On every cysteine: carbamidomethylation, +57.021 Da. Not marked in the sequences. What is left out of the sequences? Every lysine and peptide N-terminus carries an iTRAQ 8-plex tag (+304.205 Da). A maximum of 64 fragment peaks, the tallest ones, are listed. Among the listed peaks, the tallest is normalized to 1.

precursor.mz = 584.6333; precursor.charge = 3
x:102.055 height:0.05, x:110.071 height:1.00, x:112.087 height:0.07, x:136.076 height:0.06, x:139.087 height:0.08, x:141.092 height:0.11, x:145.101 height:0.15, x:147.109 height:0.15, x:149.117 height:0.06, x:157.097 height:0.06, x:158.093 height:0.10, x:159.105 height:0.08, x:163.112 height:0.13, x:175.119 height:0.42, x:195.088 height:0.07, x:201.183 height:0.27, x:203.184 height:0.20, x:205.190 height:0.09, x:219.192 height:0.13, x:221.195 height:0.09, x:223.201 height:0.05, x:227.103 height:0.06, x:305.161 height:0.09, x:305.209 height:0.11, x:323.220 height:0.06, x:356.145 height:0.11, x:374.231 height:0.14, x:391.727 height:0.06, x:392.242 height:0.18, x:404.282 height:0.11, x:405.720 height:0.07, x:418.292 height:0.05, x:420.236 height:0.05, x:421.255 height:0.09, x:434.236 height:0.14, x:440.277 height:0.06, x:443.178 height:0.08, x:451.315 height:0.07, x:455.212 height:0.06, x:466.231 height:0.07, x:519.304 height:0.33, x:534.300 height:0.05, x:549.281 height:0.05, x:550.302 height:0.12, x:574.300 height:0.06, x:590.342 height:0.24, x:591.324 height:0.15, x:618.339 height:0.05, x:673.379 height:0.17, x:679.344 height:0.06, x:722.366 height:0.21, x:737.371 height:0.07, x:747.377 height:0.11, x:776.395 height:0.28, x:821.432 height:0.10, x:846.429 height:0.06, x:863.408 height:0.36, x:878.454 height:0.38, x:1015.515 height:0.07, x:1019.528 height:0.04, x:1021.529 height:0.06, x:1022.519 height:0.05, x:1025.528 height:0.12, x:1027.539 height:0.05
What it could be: {"VDAM(+15.99)HGVMGPYVR": "99%"}
Mods: oxidation on M4; Molecular formula: C69[13C]7H122N21[15N]O21S2; Calculated monoisotopic mass: 1750.8802 Da; Precursor error: -1.2 ppm; Share of listed intensity explained: 47%; Neutral mass: 1750.878 Da; Order taken from the database: P10-V12
Peak assignments: {"110.071": "imm(H)", "112.087": "imm(R-NH3)", "136.076": "imm(Y)", "157.097": "int GV", "158.093": "y1-NH3", "175.119": "y1", "195.088": "int HG", "305.209": "intact tag", "404.282": "b1", "466.231": "b6 2+", "519.304": "b2", "534.300": "y4", "574.300": "y5-NH3", "590.342": "b3", "591.324": "y5", "673.379": "b4-CH4SO", "722.366": "y6", "737.371": "b4", "821.432": "y7", "878.454": "y8", "1015.515": "y9"}

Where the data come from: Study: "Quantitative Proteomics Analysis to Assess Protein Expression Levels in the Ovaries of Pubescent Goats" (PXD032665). Organism(s): Capra hircus. Conditions of this sample: strain: Anhui white goat; material: ovary; itraq mix: prepubertal and pubertal ovaries. Digestion enzyme: trypsin. The peptides were measured on Q Exactive HF.